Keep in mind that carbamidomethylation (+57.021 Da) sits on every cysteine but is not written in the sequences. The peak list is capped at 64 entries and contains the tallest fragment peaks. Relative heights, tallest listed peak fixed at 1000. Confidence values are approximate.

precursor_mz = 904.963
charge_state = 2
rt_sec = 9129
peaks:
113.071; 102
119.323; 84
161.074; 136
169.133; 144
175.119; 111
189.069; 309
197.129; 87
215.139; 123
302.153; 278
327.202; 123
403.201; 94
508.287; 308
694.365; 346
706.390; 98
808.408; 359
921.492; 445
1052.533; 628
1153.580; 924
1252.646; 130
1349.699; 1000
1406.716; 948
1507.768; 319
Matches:
1. GMLTGPVTMLNWSFVR (99%)
Modified residues: none | Order taken from the database: G1-M2, S13-V15
Peak labels: a2 at 161.074, int. PV-CO at 169.133, y1 at 175.119, b2 at 189.069, int. PV at 197.129, int. LT at 215.139, b3 at 302.153, b4 at 403.201, y4 at 508.287, y5 at 694.365, y6 at 808.408, y7 at 921.492, y8 at 1052.533, y9 at 1153.580, y10 at 1252.646, y11 at 1349.699, y12 at 1406.716, y13 at 1507.768

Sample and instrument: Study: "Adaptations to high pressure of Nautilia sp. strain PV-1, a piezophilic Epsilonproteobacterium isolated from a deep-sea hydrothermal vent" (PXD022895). Organism of origin: Nautilia sp. PV-1. The sample: strain: PV-1; material: cells; genome: NZ_CP026530. Protease: trypsin. Data acquired on Q Exactive HF.